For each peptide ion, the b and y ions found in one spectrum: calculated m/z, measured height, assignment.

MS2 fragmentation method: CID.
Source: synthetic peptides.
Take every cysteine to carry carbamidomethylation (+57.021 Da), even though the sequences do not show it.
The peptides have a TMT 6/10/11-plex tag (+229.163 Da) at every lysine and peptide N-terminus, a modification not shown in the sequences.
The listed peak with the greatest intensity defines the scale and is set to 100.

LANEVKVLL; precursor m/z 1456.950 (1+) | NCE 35
528.334:3% (b3)
657.377:11% (b4)
701.512:10% (y4)
756.445:13% (b5)
800.581:7% (y5)
929.623:3% (y6)
1043.666:7% (y7)
1113.703:94% (b6)
1114.703:18% (y8)
1212.772:100% (b7)
1325.856:89% (b8)

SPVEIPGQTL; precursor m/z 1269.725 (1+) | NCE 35
513.323:9% (b3)
515.282:11% (y5)
628.366:3% (y6)
642.366:84% (b4)
755.450:100% (b5)
852.503:2% (b6)
909.524:4% (b7)
953.530:8% (y9)
1037.583:20% (b8)
1138.631:12% (b9)

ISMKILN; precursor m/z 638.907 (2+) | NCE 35
343.254:9% (b1)
359.229:1% (y3)
430.286:3% (b2)
459.796:19% (b4++)
516.338:30% (b5++)
561.327:5% (b3)
572.880:100% (b6++)
716.487:3% (y4)
847.527:3% (y5)
918.585:3% (b4)
934.559:14% (y6)
1031.669:3% (b5)

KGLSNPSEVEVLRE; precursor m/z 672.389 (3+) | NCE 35
294.218:3% (b1++)
304.162:2% (y2)
323.182:6% (y5++)
379.270:10% (b3++)
417.246:3% (y3)
422.786:18% (b4++)
479.808:69% (b5++)
480.753:8% (y8++)
516.314:22% (y4)
528.334:8% (b6++)
529.280:4% (y9++)
571.850:19% (b7++)
586.301:1% (y10++)
587.428:5% (b1)
629.817:100% (y11++)
636.372:45% (b8++)
644.450:5% (b2)
645.357:14% (y5)
686.359:21% (y12++)
714.870:1% (y13++)
744.425:22% (y6)
750.427:72% (b10++)
757.534:3% (b3)
799.961:25% (b11++)
844.566:15% (b4)
856.503:11% (b12++)
873.468:12% (y7)
934.554:1% (b13++)
958.609:15% (b5)
960.500:12% (y8)
1057.552:35% (y9)
1171.595:4% (y10)
1258.627:6% (y11)
1428.733:2% (y13)

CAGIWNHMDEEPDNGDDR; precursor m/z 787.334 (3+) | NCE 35
290.146:27% (y2)
346.136:2% (y6++)
390.201:6% (b1)
394.662:2% (y7++)
405.173:1% (y3)
459.183:3% (y8++)
461.238:6% (b2)
462.194:4% (y4)
518.259:19% (b3)
523.705:4% (y9++)
534.766:77% (b7++)
576.237:69% (y5)
581.218:3% (y10++)
600.286:32% (b8++)
631.344:53% (b4)
646.738:5% (y11++)
657.800:62% (b9++)
691.264:11% (y6)
715.268:32% (y12++)
722.321:73% (b10++)
772.289:32% (y13++)
788.317:2% (y7)
817.423:36% (b5)
835.369:8% (b12++)
865.329:7% (y14++)
892.882:65% (b13++)
917.360:24% (y8)
921.871:2% (y15++)
931.466:100% (b6)
949.904:8% (b14++)
950.382:5% (y16++)
978.414:9% (b15++)
985.900:6% (y17++)
1035.928:78% (b16++)
1046.402:33% (y9)
1068.525:14% (b7)
1093.441:34% (b17++)
1161.429:58% (y10)
1199.565:5% (b8)
1292.470:27% (y11)
1314.592:2% (b9)
1429.528:4% (y12)
1443.635:3% (b10)
1543.571:1% (y13)
1572.677:6% (b11)

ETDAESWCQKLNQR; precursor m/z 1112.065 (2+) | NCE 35
359.213:11% (b1)
417.220:6% (y3)
460.260:7% (b2)
530.305:8% (y4)
575.287:99% (b3)
588.329:4% (y7++)
646.325:19% (b4)
681.369:6% (y8++)
724.885:36% (y9++)
775.367:48% (b5)
789.406:7% (y10++)
824.925:100% (y11++)
847.416:4% (b10++)
862.399:21% (b6)
882.438:9% (y12++)
887.562:16% (y5)
903.958:8% (b11++)
932.962:72% (y13++)
960.980:8% (b12++)
1015.621:20% (y6)
1025.009:28% (b13++)
1048.479:93% (b7)
1175.652:26% (y7)
1208.509:8% (b8)
1336.568:7% (b9)
1361.731:21% (y8)
1448.763:66% (y9)
1577.806:13% (y10)
1648.843:69% (y11)
1693.826:8% (b10)
1763.870:6% (y12)
1806.910:7% (b11)
1864.917:8% (y13)
1920.953:5% (b12)

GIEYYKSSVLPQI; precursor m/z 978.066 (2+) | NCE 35
357.213:5% (y3)
400.276:1% (b2)
470.297:2% (y4)
529.318:4% (b3)
606.855:3% (b6++)
650.371:3% (b7++)
692.382:2% (b4)
693.887:15% (b8++)
743.430:34% (y7)
799.963:100% (b10++)
848.490:2% (b11++)
855.445:2% (b5)
912.519:23% (b12++)
1100.688:2% (y8)
1212.703:3% (b6)
1263.751:1% (y9)
1299.735:1% (b7)
1386.767:2% (b8)
1426.814:2% (y10)
1485.835:9% (b9)
1555.857:1% (y11)
1598.919:24% (b10)

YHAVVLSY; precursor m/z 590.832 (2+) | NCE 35
182.081:6% (y1)
269.113:14% (y2)
350.703:30% (b4++)
382.197:10% (y3)
393.234:3% (b1)
400.237:99% (b5++)
456.779:70% (b6++)
481.266:6% (y4)
500.295:100% (b7++)
530.292:7% (b2)
580.334:2% (y5)
601.330:7% (b3)
651.371:1% (y6)
700.398:26% (b4)
799.466:30% (b5)
912.550:15% (b6)
999.582:5% (b7)

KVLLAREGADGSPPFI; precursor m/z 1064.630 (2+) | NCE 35
376.223:1% (y3)
473.276:19% (y4)
560.308:1% (y5)
587.428:9% (b1)
617.329:1% (y6)
663.437:1% (b8++)
686.497:7% (b2)
698.956:3% (b9++)
756.469:100% (b10++)
771.420:1% (y15++)
784.980:4% (b11++)
799.581:6% (b3)
828.496:13% (b12++)
860.415:1% (y9)
877.022:8% (b13++)
912.665:8% (b4)
925.549:4% (b14++)
983.702:5% (b5)
989.457:2% (y10)
999.083:24% (b15++)
1139.803:3% (b6)
1145.559:3% (y11)
1216.596:5% (y12)
1268.845:4% (b7)
1329.680:4% (y13)
1396.904:2% (b9)
1442.764:4% (y14)
1511.931:11% (b10)
1541.832:6% (y15)
1568.952:1% (b11)
1655.984:12% (b12)

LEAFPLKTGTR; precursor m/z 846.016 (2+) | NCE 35
333.188:2% (y3)
343.254:19% (b1)
434.236:6% (y4)
472.297:56% (b2)
501.319:6% (y7++)
543.334:46% (b3)
574.853:6% (y8++)
610.372:17% (y9++)
629.402:10% (b7++)
674.893:8% (y10++)
679.926:6% (b8++)
690.402:52% (b4)
708.437:5% (b9++)
758.961:16% (b10++)
787.455:3% (b5)
791.494:10% (y5)
900.539:4% (b6)
904.578:4% (y6)
1001.630:100% (y7)
1148.699:34% (y8)
1219.736:46% (y9)
1257.797:6% (b7)
1348.779:38% (y10)
1358.845:2% (b8)
1415.866:1% (b9)
1516.914:9% (b10)

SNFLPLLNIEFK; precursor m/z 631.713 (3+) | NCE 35
376.276:48% (y1)
383.239:3% (y4++)
431.245:4% (b2)
440.260:7% (y5++)
496.803:22% (y6++)
523.344:70% (y2)
553.345:6% (y7++)
578.314:4% (b3)
601.871:15% (y8++)
652.387:100% (y3)
691.398:36% (b4)
765.471:9% (y4)
788.450:1% (b5)
879.514:10% (y5)
901.534:12% (b6)
992.598:1% (y6)
1014.619:15% (b7)
1128.661:4% (b8)

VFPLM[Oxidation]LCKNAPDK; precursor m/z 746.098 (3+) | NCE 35
329.239:67% (b1)
376.276:100% (y1)
476.307:67% (b2)
588.355:100% (y3)
789.451:33% (b9++)
824.970:100% (b10++)
880.994:67% (y11++)
931.009:100% (b12++)
954.528:67% (y12++)

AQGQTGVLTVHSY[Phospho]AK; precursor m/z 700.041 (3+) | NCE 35
224.160:1% (y2++)
301.207:7% (b1)
345.675:5% (y3++)
376.276:39% (y1)
389.191:2% (y4++)
429.266:8% (b2)
447.313:19% (y2)
457.720:66% (y5++)
486.287:12% (b3)
507.255:15% (y6++)
557.778:29% (y7++)
614.346:39% (b4)
661.375:100% (b11++)
663.855:39% (y9++)
690.343:28% (y3)
692.365:8% (y10++)
704.891:2% (b12++)
715.394:14% (b5)
742.889:4% (y11++)
772.415:68% (b6)
777.375:73% (y4)
806.919:2% (y12++)
826.406:16% (b13++)
835.429:7% (y13++)
861.924:15% (b14++)
871.484:39% (b7)
899.459:6% (y14++)
914.433:42% (y5)
984.568:25% (b8)
1013.502:9% (y6)
1085.615:17% (b9)
1114.550:7% (y7)
1184.684:32% (b10)
1227.634:5% (y8)

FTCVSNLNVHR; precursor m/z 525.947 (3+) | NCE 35
156.593:1% (y2++)
175.119:19% (y1)
206.127:2% (y3++)
263.148:4% (y4++)
312.178:29% (y2)
319.690:15% (y5++)
376.712:22% (y6++)
377.239:10% (b1)
411.246:43% (y3)
420.228:28% (y7++)
478.286:14% (b2)
549.777:3% (y9++)
600.301:6% (y10++)
638.373:100% (y5)
701.361:48% (b10++)
737.385:47% (b4)
752.416:34% (y6)
824.417:15% (b5)
839.448:36% (y7)
938.517:28% (y8)
1051.544:2% (b7)
1165.587:3% (b8)
1264.656:2% (b9)